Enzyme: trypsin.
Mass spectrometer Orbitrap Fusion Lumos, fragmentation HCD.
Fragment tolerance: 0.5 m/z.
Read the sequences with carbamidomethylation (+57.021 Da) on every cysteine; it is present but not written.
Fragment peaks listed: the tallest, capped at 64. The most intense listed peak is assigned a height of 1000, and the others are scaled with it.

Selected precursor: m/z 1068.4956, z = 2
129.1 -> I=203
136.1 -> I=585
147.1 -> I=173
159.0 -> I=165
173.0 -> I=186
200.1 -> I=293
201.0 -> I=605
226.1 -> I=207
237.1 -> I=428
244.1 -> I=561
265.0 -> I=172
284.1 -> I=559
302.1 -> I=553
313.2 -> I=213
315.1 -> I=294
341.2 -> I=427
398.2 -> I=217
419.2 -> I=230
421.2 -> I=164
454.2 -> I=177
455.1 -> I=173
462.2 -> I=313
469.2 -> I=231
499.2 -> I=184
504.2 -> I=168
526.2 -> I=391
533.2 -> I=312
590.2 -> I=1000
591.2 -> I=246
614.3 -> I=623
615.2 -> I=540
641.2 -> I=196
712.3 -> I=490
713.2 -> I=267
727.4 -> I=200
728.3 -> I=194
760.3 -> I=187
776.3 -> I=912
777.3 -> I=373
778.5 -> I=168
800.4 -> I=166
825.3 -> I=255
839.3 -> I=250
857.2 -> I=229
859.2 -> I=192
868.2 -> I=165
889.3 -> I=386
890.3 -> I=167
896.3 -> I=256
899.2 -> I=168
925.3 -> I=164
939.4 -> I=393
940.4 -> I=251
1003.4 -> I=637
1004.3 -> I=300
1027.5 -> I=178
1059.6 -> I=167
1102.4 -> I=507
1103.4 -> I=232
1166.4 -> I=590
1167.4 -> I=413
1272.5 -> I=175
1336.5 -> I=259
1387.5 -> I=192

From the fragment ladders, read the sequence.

The 2+ precursor at m/z 1068.4956 corresponds to a neutral mass of 2134.977 Da.

In the y series, reading runs from the C-terminus and begins at water plus a proton (19.018):
y1 147.1: +128.1 = K/Q
y2 244.1: +97.0 = P
y3 315.1: +71.0 = A
y4 462.2: +147.1 = possibly F, or M(+15.99)
y5 533.2: +71.0 = A
y6 590.2: +57.0 = G
y7 776.3: +186.1 = W
y8 889.3: +113.0 = L/I
y9 1003.4: +114.1 = N
y10 1166.4: +163.0 = Y
y12 1336.5: +170.1 = a gap that fits A + V, or G + L/I (order open)
From the final y ion to the whole peptide (MH+): 799.5 = a gap, not read here

Here is the b series, read from the N-terminus and starting from a proton (1.007):
b2 201.0: +200.0 = a gap that fits A + E, or L/I + S, or T + V (order open)
b3 302.1: +101.1 = T
b? 800.4: +498.3 = a gap, not read here
b? 857.2: +56.8 = G

b 857.2 plus y 1166.4 differs from the neutral mass plus two protons by 113.4 = L/I

These steps get as far as [gap 200.0]T[gap 498.3]GLYNLWGA[gap 147.1]AP(K/Q), leaving the gaps open. Any L could be I.

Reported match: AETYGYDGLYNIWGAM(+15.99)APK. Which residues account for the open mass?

200.0 Da is AE, whose residues add up to 200.080.
498.3 Da is YGYD, whose residues add up to 498.175.
147.1 Da is M(+15.99), whose residues add up to 147.035.
Whole peptide: calculated 2134.967 Da, measured 2134.977.

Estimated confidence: almost certain, 99%
Assignments:
y6: 590.2
y7: 776.3
y9: 1003.4
b2: 201.0
y10: 1166.4
imm. Y: 136.1
y2: 244.1
b3-H2O: 284.1
b3: 302.1
y10 13C: 1167.4
y8: 889.3
y7 13C: 777.3
y4: 462.2
y5: 533.2
y9 13C: 1004.3
y3: 315.1
y12: 1336.5
b8-H2O: 839.3
y6 13C: 591.2
b8: 857.2
y2-H2O: 226.1
y1-H2O: 129.1
a2: 173.0
y1: 147.1
b5-H2O: 504.2
y8 13C: 890.3
precursor-H2O^2: 1059.6
b7: 800.4
imm. W: 159.0